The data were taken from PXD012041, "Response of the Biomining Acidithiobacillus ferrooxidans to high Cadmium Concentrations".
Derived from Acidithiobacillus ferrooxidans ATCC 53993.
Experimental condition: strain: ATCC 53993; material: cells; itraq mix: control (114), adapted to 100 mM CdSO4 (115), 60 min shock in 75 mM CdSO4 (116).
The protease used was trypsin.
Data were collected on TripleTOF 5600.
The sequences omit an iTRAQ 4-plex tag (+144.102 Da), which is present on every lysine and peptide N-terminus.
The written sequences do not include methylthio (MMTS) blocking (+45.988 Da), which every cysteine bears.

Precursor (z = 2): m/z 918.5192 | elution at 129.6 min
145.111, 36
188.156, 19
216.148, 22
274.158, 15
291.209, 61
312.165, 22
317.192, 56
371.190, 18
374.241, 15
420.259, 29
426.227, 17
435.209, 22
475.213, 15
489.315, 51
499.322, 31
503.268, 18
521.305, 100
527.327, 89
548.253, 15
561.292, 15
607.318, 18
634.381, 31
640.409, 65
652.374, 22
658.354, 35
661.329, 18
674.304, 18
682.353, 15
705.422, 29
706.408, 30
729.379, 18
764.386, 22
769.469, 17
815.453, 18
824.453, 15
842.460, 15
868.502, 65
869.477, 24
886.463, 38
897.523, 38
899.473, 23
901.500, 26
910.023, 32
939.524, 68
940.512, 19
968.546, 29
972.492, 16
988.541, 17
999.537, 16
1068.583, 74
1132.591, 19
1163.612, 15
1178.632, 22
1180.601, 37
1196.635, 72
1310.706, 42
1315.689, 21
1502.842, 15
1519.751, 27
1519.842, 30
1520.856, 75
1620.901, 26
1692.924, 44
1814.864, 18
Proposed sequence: ATPLLQEAYALTEK
ID confidence: near certain
Alternatives: nothing close
PTMs: only the fixed ones
Chemical formula: C78[13C]6H138N18[15N]2O25
Theoretical neutral mass: 1835.0284 Da
Precursor mass error: -2.5 ppm
Matched intensity: 49%
Cleavages seen: 12 of 13
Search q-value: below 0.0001
From protein: Polyribonucleotide nucleotidyltransferase (pnp, B5EMD4)
Residues: 249-262
Organism: Acidithiobacillus ferrooxidans
Order taken from the database: P3-L4
Ion assignments: y1 at 291.209 | y2 at 420.259 | y3 at 521.305 | y4 at 634.381 | y5 at 705.422 | y6 at 868.502 | y7 at 939.524 | y8 at 1068.583 | y9 at 1196.635 | y12 at 1519.842 | y13 at 1620.901 | b1 at 216.148 | b2 at 317.192 | b4 at 527.327 | b5 at 640.409 | b7 at 897.523 | b8 at 968.546 | y9-18 at 1178.632 | y12-17 at 1502.842 | prec-17^2 at 910.023 | int LQE at 371.190